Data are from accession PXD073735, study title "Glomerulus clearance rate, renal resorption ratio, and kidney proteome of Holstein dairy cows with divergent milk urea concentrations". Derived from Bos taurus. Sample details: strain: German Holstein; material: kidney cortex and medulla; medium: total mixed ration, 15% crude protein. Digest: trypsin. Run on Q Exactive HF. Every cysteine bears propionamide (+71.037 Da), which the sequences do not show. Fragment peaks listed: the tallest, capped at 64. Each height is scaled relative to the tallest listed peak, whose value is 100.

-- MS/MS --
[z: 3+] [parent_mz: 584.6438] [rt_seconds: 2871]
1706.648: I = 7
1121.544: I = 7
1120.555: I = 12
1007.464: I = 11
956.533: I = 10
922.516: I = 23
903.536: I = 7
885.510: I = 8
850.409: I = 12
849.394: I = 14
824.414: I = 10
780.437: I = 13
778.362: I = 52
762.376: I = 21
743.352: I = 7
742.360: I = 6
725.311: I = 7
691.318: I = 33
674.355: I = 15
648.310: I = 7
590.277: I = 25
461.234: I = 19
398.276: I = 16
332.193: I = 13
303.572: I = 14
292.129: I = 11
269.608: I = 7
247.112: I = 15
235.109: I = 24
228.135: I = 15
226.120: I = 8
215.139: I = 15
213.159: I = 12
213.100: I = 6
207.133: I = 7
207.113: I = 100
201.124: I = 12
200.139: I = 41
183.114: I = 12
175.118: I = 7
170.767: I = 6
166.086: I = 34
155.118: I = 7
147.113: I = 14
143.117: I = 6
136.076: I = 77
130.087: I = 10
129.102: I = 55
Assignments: {"y1": 147.113, "y3": 332.193, "y4": 461.234, "y5": 590.277, "y6": 691.318, "y7": 778.362, "y8": 849.394, "y10": 1007.464, "y11": 1120.555, "y13(2+)": 674.355, "b2": 235.109, "b3": 292.129, "b9": 903.536, "y1-H2O": 129.102, "y1-NH3": 130.087, "b9-H2O": 885.510, "a2": 207.113, "VL internal": 213.159, "GLKV internal": 398.276, "imm(Y)": 136.076}
Peptide matches:
1. AYGLKVLGTASTEEGQK (99%)
Theoretical neutral mass: 1750.9101 Da | Mass error: -0.3 ppm | Cleavages seen: 12 of 16 | Order not shown by the fragments: A1-Y2, K5-V6, G8-T9, G15-Q16